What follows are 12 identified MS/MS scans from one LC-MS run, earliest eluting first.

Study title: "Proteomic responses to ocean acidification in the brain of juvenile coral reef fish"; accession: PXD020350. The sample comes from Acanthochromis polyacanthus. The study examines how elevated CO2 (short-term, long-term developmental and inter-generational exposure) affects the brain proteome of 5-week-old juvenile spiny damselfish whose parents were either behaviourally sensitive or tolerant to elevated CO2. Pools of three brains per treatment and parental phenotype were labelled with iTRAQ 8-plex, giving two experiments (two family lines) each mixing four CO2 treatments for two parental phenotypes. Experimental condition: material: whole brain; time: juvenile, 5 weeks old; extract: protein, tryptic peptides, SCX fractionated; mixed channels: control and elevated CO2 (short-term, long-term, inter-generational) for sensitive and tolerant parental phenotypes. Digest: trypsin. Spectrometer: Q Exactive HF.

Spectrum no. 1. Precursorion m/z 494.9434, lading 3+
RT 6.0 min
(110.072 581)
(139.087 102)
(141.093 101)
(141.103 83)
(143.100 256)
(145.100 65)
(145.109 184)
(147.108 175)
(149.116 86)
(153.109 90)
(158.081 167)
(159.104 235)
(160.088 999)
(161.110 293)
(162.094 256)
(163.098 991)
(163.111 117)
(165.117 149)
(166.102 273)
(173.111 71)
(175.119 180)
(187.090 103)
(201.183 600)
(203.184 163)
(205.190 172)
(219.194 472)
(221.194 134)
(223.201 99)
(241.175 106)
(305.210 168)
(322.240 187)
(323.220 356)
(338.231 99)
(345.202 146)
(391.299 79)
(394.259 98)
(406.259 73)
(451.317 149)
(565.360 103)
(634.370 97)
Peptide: [+304.2054]-TVEM[+15.9949]HNK[+304.2054] (confidence 0.90)
Elemental formula: C49[13C]14H107N17[15N]2O19S
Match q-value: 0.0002
Fragment assignments: 110.072 = immonium H, 305.210 = tag ion, 451.317 = y1, 565.360 = y2, 634.370 = b3, 406.259 = b1

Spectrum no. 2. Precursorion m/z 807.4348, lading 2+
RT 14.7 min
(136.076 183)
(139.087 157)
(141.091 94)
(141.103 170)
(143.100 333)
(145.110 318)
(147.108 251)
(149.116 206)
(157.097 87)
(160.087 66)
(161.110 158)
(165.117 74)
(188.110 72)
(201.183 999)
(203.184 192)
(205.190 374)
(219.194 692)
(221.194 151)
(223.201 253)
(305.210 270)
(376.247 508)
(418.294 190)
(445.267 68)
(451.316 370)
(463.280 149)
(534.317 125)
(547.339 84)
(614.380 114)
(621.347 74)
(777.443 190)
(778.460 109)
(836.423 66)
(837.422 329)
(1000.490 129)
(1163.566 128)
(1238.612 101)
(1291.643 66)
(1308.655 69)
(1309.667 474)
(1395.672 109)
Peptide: [+304.2054]-ASASTDYYK[+304.2054] (confidence 0.99)
Elemental formula: C58[13C]14H112N16[15N]2O23
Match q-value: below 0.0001
Fragment assignments: 376.247 = b1, 451.316 = y1, 837.422 = b6, 305.210 = tag ion, 777.443 = y3, 136.076 = immonium Y, 463.280 = b2, 1000.490 = b7, 534.317 = b3, 614.380 = y2, 1238.612 = y8, 621.347 = b4, 445.267 = b2-H2O

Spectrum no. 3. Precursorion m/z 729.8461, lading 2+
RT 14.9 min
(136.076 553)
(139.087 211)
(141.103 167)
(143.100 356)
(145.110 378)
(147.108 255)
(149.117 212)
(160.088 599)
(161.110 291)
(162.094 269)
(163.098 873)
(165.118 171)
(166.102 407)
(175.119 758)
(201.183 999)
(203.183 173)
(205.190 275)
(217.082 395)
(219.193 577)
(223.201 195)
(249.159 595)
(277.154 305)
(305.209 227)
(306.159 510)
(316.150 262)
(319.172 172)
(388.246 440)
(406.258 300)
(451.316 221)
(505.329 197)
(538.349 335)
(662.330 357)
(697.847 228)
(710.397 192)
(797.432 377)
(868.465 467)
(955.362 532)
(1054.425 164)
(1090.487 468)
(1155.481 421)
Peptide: [+304.2054]-M[+15.9949]ETDNLEMR (confidence 0.90)
Elemental formula: C51[13C]7H99N16[15N]O22S2
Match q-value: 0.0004
Fragment assignments: 175.119 = y1, 306.159 = y2, 662.330 = y5, 697.847 = precursor-CH4SO++

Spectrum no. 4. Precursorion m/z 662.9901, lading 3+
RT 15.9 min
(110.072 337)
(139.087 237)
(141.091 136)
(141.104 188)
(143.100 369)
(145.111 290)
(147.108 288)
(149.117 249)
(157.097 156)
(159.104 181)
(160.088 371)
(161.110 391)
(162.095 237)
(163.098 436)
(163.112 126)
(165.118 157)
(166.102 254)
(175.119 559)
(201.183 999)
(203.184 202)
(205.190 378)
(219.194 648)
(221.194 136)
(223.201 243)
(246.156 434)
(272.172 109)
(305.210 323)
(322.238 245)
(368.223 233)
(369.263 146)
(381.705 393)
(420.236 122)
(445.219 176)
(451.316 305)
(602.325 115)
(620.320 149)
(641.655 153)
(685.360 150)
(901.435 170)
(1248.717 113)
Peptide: [+304.2054]-ARDDM[+15.9949]ISEM[+15.9949]LNEAR (confidence 0.90)
Elemental formula: C72[13C]7H135N24[15N]O30S2
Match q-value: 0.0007
Fragment assignments: 175.119 = y1, 246.156 = y2, 381.705 = b4++, 305.210 = tag ion, 901.435 = y8-CH4SO, 641.655 = precursor-CH4SO+++, 685.360 = y6-CH4SO, 602.325 = y5

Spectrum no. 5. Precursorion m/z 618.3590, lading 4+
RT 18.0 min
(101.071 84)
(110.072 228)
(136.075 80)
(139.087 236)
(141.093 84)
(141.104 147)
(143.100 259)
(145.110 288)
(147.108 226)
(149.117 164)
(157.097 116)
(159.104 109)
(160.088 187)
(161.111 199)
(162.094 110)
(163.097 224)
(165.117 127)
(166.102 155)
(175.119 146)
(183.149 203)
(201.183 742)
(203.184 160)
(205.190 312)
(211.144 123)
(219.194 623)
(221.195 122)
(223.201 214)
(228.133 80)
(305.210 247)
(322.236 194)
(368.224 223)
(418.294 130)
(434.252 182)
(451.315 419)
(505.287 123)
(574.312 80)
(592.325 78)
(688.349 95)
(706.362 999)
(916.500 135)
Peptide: [+304.2054]-EASNPLVVQEESK[+304.2054]K[+304.2054] (confidence 0.90)
Elemental formula: C87[13C]21H184N27[15N]3O34
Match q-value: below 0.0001
Protein: Protein disulfide-isomerase (A0A3Q1H9U4)
Protein positions: 464-477
Organism: Acanthochromis polyacanthus
Fragment assignments: 706.362 = b4, 451.315 = y1, 305.210 = tag ion, 434.252 = b1, 916.500 = b6, 505.287 = b2, 688.349 = b4-H2O, 101.071 = immonium Q, 574.312 = b3-H2O, 592.325 = b3

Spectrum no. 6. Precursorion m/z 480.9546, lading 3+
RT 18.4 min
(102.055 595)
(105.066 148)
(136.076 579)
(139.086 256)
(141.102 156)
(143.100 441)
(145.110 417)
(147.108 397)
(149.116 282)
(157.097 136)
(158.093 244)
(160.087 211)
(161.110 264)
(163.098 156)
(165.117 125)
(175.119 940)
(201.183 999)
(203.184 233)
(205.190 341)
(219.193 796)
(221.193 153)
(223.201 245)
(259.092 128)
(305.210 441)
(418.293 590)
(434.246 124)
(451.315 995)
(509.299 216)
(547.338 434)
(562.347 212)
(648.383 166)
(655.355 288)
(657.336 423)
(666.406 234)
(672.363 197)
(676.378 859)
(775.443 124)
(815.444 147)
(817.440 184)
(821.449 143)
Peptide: [+304.2054]-LEEVSQK[+304.2054] (confidence 0.98)
Elemental formula: C49[13C]14H109N15[15N]2O20
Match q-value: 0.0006
Fragment assignments: 451.315 = y1, 676.378 = b3, 102.055 = immonium E, 418.293 = b1, 305.210 = tag ion, 547.338 = b2, 666.406 = y3, 562.347 = y2-NH3, 648.383 = a3, 775.443 = b4

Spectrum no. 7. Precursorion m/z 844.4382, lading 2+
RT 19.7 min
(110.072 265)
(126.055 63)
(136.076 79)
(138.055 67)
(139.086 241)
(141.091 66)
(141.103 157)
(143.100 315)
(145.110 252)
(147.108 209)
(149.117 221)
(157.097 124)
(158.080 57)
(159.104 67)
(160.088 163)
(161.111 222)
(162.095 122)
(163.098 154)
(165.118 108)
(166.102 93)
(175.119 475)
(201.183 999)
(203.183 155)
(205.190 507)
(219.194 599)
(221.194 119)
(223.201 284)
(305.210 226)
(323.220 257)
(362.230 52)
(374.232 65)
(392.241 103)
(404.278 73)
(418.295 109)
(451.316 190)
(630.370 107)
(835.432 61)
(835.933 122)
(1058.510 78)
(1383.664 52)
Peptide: [+304.2054]-SFVSSMDEGIRR (confidence 0.90)
Elemental formula: C64[13C]7H118N21[15N]O23S
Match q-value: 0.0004
Protein: Glutamate receptor (A0A3Q1H3Y7)
Protein positions: 291-302
Organism: Acanthochromis polyacanthus
Fragment assignments: 175.119 = y1, 305.210 = tag ion, 835.933 = precursor-NH3++, 630.370 = y5, 392.241 = b1, 1058.510 = b7, 835.432 = precursor-H2O++

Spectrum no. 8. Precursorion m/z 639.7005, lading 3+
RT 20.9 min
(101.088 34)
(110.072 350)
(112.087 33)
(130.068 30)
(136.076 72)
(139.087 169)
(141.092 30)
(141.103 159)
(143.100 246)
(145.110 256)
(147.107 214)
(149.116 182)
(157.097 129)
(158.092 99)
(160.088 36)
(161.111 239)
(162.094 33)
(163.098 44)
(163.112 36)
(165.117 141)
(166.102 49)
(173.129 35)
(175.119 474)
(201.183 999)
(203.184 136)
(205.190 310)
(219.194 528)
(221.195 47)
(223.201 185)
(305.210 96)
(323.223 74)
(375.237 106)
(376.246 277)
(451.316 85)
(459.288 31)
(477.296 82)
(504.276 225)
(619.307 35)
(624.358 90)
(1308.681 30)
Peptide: [+304.2054]-ATFLEK[+304.2054]DESIR (confidence 0.99)
Elemental formula: C71[13C]14H141N21[15N]2O26
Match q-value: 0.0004
Protein: Ubiquitin carboxyl-terminal hydrolase (A0A3Q1FN81)
Protein positions: 135-145
Organism: Acanthochromis polyacanthus
Fragment assignments: 175.119 = y1, 376.246 = b1, 504.276 = y4, 375.237 = y3, 158.092 = y1-NH3, 305.210 = tag ion, 624.358 = b3, 477.296 = b2, 619.307 = y5, 112.087 = immonium R-NH3, 459.288 = b2-H2O

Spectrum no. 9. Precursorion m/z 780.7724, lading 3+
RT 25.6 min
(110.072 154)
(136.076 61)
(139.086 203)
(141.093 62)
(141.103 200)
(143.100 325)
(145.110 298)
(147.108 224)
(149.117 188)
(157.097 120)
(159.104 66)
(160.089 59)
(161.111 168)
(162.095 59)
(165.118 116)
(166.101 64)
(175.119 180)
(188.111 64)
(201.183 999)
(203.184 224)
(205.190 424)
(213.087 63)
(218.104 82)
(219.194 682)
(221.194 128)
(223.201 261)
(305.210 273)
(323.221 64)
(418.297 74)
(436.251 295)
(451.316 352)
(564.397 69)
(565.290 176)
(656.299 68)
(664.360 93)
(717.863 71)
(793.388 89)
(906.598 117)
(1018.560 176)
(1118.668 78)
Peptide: [+304.2054]-MEVESSVRPDLTGALK[+304.2054] (confidence 0.90)
Elemental formula: C87[13C]14H174N26[15N]2O32S
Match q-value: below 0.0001
Protein: Peripherin (A0A3Q1EPX6)
Protein positions: 280-295
Organism: Acanthochromis polyacanthus
Fragment assignments: 451.316 = y1, 436.251 = b1, 305.210 = tag ion, 565.290 = b2, 906.598 = y6, 664.360 = b3, 793.388 = b4, 1118.668 = y8, 717.863 = b10++, 564.397 = y2

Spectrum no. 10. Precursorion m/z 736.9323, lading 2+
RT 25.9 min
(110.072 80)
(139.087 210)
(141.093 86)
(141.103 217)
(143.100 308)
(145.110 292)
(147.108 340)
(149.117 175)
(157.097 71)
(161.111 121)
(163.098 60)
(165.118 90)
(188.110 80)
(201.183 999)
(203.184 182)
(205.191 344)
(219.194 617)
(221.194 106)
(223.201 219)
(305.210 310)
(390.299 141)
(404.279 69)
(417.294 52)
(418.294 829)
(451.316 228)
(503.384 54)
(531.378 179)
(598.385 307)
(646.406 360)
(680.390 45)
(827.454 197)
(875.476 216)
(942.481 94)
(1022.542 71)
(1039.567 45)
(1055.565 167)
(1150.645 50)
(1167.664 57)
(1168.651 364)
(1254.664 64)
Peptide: [+304.2054]-LLDGGDFK[+304.2054] (confidence 0.99)
Elemental formula: C53[13C]14H109N15[15N]2O19
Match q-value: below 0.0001
Fragment assignments: 418.294 = b1, 646.406 = b3, 305.210 = tag ion, 598.385 = y2, 451.316 = y1, 875.476 = b6, 827.454 = y5, 531.378 = b2, 1055.565 = y7, 390.299 = a1, 942.481 = y6, 1022.542 = b7, 503.384 = a2

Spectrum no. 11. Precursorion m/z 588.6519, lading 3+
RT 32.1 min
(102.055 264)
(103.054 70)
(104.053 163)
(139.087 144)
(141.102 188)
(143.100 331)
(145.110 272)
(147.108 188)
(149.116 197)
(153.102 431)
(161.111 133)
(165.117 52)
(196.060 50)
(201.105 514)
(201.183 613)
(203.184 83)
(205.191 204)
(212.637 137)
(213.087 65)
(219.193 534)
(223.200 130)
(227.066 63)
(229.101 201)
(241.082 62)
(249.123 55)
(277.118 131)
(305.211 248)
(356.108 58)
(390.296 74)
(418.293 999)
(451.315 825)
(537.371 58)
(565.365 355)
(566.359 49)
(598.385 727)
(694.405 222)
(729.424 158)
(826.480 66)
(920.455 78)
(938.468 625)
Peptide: [+304.2054]-LFEEDPMFK[+304.2054] (confidence 0.99)
Elemental formula: C68[13C]14H126N16[15N]2O22S
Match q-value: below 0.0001
Protein: Fetuin B (A0A3Q1EAE6)
Protein positions: 427-435
Organism: Acanthochromis polyacanthus
Fragment assignments: 418.293 = b1, 451.315 = y1, 598.385 = y2, 938.468 = b5, 201.105 = int. PM-CO, 565.365 = b2, 102.055 = immonium E, 305.211 = tag ion, 694.405 = b3, 229.101 = int. PM, 104.053 = immonium M, 729.424 = y3, 277.118 = int. FE, 920.455 = b5-H2O, 390.296 = a1, 826.480 = y4, 213.087 = int. DP, 537.371 = a2, 249.123 = int. FE-CO

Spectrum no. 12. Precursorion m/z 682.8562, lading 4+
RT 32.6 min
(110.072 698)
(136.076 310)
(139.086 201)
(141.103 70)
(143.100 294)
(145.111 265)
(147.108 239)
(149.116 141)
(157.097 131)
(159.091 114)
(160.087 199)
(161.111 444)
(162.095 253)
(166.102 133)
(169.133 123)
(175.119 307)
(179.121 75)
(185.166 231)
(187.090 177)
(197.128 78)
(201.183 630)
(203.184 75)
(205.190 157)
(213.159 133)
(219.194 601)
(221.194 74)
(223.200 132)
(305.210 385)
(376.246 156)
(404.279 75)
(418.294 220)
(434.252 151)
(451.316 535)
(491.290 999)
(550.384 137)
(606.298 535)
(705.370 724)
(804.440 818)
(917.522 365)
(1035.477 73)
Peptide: [+304.2054]-EGDVVIVLTGWRPGSGYTNTM[+15.9949]R (confidence 0.90)
Elemental formula: C112[13C]7H190N33[15N]O37S
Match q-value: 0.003
Fragment assignments: 804.440 = b5, 705.370 = b4, 606.298 = b3, 305.210 = tag ion, 917.522 = b6, 136.076 = immonium Y, 175.119 = y1, 434.252 = b1, 159.091 = immonium W, 1035.477 = y10-CH4SO